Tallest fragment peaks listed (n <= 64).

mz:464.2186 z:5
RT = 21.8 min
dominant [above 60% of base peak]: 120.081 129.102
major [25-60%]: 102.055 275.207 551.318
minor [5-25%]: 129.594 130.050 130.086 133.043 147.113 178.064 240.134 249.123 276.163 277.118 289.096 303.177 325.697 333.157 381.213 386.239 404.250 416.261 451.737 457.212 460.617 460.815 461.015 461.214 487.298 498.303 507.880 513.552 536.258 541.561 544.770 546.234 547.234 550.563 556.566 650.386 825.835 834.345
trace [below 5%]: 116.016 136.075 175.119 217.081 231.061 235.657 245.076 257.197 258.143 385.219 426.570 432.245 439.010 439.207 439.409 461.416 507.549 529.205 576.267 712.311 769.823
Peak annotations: immonium E = 102.055 | immonium F = 120.081 | y1-H2O = 129.102 | y2-NH3++ = 129.594 | y1-NH3 = 130.086 | a1 = 133.043 | y1 = 147.113 | internal-DE-CO = 217.081 | internal-DD = 231.061 | internal-KE-H2O = 240.134 | internal-DE = 245.076 | internal-EF-CO = 249.123 | y2-H2O = 257.197 | internal-KE = 258.143 | y2 = 275.207 | y4++ = 276.163 | internal-EF = 277.118 | b2 = 289.096 | y5++ = 325.697 | y6-H2O++ = 381.213 | y3-H2O = 386.239 | y3 = 404.250 | precursor-H2O^5 = 460.617 | precursor-NH3^5 = 460.815 | precursor-NH3^5 isotope = 461.015 | precursor-NH3^5 2nd isotope = 461.214 | precursor-NH3^5 3rd isotope = 461.416 | b12+++ = 513.552 | b4-NH3 = 529.205 | b4 = 546.234 | y4 = 551.318 | b13+++ = 556.566 | y5 = 650.386 | b11++ = 712.311 | b12++ = 769.823 | b13-NH3++ = 825.835 | b13++ = 834.345
Peptide candidates:
1. C[Carbamidomethyl]QKEFEKDKDDDEVFEKK (very strong, 99%)
Mods: carbamidomethylation on C1; Matched intensity: 77%; Bond coverage: 9 of 17; From protein: Eukaryotic translation initiation factor 4 gamma 1 (EIF4G1, Q04637); Protein's organism: Homo sapiens; Measured neutral mass: 2316.057 Da; Order taken from the database: C1-Q2, K3-E4, F5-D11

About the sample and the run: This one is from Homo sapiens. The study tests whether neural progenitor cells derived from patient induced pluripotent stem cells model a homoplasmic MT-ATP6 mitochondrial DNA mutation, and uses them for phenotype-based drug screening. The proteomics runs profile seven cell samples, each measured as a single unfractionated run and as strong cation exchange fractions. Protease used: trypsin. The experiment used HCD for fragmentation.